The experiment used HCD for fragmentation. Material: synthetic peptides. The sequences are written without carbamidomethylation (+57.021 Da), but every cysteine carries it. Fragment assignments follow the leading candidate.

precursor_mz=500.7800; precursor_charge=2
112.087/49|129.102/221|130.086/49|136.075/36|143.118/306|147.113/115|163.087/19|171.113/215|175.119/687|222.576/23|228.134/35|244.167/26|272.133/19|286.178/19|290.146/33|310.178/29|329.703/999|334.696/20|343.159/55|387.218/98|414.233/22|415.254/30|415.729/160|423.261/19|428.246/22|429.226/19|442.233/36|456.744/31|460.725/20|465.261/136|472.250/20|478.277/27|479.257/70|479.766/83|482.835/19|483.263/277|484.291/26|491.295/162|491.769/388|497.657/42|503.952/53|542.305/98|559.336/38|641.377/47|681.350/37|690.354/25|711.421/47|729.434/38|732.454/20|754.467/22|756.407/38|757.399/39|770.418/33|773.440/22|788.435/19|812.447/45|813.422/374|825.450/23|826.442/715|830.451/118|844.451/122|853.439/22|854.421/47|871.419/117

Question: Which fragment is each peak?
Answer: 329.703 -> y5^2+, 826.442 -> b8, 175.119 -> y1, 813.422 -> y7-17, 143.118 -> a2, 171.113 -> b2, 415.729 -> y7^2+, 465.261 -> y8^2+, 830.451 -> y7, 542.305 -> y4-17, 387.218 -> y6^2+, 343.159 -> b4, 112.087 -> Imm-R-17, 711.421 -> b7, 641.377 -> y5-17, 812.447 -> y7-18, 756.407 -> y6-17, 559.336 -> y4, 442.233 -> b5, 228.134 -> b3, 290.146 -> y2, 456.744 -> y8-17^2+, 484.291 -> internal DVLR, 414.233 -> a5, 272.133 -> y2-18, 429.226 -> y3-17

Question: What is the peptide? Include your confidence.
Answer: AVGDVLRDR
How sure: 0.99